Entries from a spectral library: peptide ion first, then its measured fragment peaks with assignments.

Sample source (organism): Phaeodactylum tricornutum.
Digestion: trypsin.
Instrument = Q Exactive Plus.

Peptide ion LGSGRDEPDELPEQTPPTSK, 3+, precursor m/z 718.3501
529.298, 100 y5
1056.458, 86 b10
984.498, 50 y9
1169.542, 37 b11
927.416, 36 b9
492.752, 33 y9 2+
227.102, 24 internal EP
630.345, 20 y6
715.337, 20 b7
1141.548, 20 a11
199.107, 19 internal TP
1028.463, 15 a10
355.160, 15 internal PEQ
887.451, 14 y8
943.371, 12
758.410, 12 y7
741.377, 12 y7-NH3
401.202, 12
432.245, 10 y4
528.731, 10 b10 2+
511.288, 10 y5-H2O
213.086, 9 internal PD
814.330, 9
483.747, 9 y9-H2O 2+
171.113, 8 b2
175.119, 8
342.128, 7 internal DEP
1039.466, 7
456.209, 7 internal PEQT
464.212, 7 b9 2+
586.294, 6 b6
303.112, 6
455.208, 6 b9-H2O 2+
234.145, 6 y2
966.485, 6 y9-H2O
869.441, 5 y8-H2O
740.396, 5 y7-H2O
519.726, 5 b10-H2O 2+
185.128, 5
886.346, 4
296.160, 4 internal TPP
562.768, 4
687.352, 4
757.309, 4
300.154, 4
686.762, 4
602.254, 4
571.277, 4
686.256, 4
1020.511, 4
654.766, 4
185.164, 3
838.392, 3
514.737, 3
230.114, 3 internal QT
654.273, 3
472.191, 3
709.858, 3
553.263, 3 internal PEQTP
438.198, 3
723.364, 3
185.092, 3 internal PD-CO
383.192, 3 internal PPTS
278.149, 3 internal TPP-H2O
Posterior probability: 99%

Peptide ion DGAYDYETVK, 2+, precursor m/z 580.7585
173.055, 100 b2
136.075, 84 immonium Y
86.097, 62
129.102, 36 y1-H2O
754.358, 35 y6
244.092, 32 b3
84.081, 29 immonium K-NH3
917.419, 27 y7
147.112, 24 y1
639.332, 22 y5
145.060, 22 a2
347.227, 18 y3
84.045, 17 immonium E-H2O
279.096, 16 internal YD
120.080, 16
130.086, 15 y1-NH3
467.303, 15
552.391, 15
173.128, 14 internal TV-CO
251.101, 13 internal YD-CO
199.070, 13
175.118, 13
207.112, 13
88.039, 11 a1
101.071, 11 internal GA-CO
491.173, 11
110.071, 10
216.097, 10 a3
157.133, 10
102.055, 10 immonium E
246.180, 10 y2
197.128, 9
127.050, 8
476.269, 7 y4
293.112, 7 internal YE
201.122, 7 internal TV
198.087, 6
159.076, 6
213.086, 5
85.040, 5
394.160, 5 internal YET
129.065, 5 internal GA
143.117, 5
141.101, 5
509.184, 5 internal DYET
466.300, 5
590.242, 5
185.128, 5
654.240, 4
87.055, 4
201.086, 4
977.460, 4
408.138, 4 internal DYE
141.065, 4
376.149, 4 internal YET-H2O
204.133, 4
988.449, 4 y8
156.028, 4
736.347, 4 y6-H2O
860.406, 4
183.112, 4 internal TV-H2O
171.112, 3
155.081, 3
173.091, 3
Posterior probability: 99%